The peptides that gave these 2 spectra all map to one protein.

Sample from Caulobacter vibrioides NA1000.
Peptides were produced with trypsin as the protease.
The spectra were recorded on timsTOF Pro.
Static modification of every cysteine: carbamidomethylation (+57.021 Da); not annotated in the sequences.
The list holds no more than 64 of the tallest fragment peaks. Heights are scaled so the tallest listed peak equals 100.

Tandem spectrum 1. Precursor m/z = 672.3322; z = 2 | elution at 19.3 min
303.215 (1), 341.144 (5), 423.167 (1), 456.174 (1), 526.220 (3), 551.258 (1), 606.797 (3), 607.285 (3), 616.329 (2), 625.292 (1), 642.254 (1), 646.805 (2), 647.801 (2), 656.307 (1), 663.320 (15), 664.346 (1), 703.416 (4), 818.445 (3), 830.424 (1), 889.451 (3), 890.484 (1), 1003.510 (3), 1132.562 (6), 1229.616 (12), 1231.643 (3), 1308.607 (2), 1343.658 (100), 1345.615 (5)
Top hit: NPENADEGTIRK (prob. 99%)
Identified fragments: 303.215 is y2; 341.144 is b3; 526.220 is b5; 606.797 is y11-NH3 2+; 663.320 is prec-H2O 2+; 703.416 is y6; 818.445 is y7; 1003.510 is y9; 1132.562 is y10; 1229.616 is y11; 1343.658 is prec

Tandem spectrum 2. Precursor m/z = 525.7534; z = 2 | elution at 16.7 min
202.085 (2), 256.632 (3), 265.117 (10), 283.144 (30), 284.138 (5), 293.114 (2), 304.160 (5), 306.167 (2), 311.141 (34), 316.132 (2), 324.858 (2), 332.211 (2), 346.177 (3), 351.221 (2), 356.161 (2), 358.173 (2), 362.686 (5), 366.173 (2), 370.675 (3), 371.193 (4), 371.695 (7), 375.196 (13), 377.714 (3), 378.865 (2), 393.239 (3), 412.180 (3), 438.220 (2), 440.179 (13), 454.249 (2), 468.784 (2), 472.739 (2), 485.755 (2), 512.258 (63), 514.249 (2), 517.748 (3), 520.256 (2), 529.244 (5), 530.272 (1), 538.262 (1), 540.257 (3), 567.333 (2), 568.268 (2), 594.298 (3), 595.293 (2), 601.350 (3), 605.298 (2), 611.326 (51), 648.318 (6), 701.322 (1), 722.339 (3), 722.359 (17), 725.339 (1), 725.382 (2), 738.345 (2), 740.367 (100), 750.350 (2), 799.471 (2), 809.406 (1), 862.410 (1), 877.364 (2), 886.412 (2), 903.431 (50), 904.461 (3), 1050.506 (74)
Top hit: FYEVHAER (prob. 99%)
Identified fragments: 256.632 is y4 2+; 265.117 is internal-YE-CO; 283.144 is a2; 293.114 is internal-YE; 304.160 is y2; 306.167 is y5 2+; 311.141 is b2; 358.173 is y3-NH3; 375.196 is y3; 440.179 is b3; 512.258 is y4; 529.244 is internal-YEVH; 594.298 is y5-NH3; 611.326 is y5; 722.359 is y6-H2O; 740.367 is y6; 886.412 is y7-NH3; 903.431 is y7; 1050.506 is prec

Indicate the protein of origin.
Nucleoside diphosphate kinase (ndk, B8GW43).

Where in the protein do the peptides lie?
FYEVHAER (49-56), NPENADEGTIRK (93-104).

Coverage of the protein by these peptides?
Coverage: 20 of 139 residues, 14%.